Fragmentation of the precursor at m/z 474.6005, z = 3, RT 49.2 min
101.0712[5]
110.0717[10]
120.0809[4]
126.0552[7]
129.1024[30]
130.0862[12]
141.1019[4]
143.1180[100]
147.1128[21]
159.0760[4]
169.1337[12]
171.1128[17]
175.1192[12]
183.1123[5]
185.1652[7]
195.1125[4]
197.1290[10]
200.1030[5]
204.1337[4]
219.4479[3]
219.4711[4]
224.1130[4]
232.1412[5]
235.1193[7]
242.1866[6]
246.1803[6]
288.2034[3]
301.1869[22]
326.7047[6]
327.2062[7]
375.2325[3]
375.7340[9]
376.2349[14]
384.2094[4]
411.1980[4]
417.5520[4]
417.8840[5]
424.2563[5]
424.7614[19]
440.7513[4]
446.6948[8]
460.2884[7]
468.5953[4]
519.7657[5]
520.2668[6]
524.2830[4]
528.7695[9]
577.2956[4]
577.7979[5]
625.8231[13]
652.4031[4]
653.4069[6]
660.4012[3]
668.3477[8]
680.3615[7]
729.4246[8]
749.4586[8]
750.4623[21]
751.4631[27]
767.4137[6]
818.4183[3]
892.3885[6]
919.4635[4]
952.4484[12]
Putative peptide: QTAQLIVGH(cam)VGNK
Estimated probability: 35%
Identified fragments: a1 = 101.0712; immonium H = 110.0717; y1-H2O = 129.1024; y1-NH3 = 130.0862; y1 = 147.1128; y7 2+ = 384.2094; b4-H2O = 411.1980; y8 2+ = 440.7513; prec-H2O 3+ = 468.5953; b5-H2O = 524.2830; y6 = 668.3477; y7 = 767.4137

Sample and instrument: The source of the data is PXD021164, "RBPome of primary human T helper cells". Sample species: Homo sapiens. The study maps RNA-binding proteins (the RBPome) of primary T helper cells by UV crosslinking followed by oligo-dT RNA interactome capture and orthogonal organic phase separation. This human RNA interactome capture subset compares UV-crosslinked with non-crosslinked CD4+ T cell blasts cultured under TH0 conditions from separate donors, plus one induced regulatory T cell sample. Conditions of this sample: material: CD4+ T helper cells (TH0 culture); treatment: UV crosslinking; extract: oligo-dT RNA interactome capture eluate, RNase treated. The proteins had been digested by trypsin. The measurements used Q Exactive HF as the mass spectrometer and HCD for fragmentation.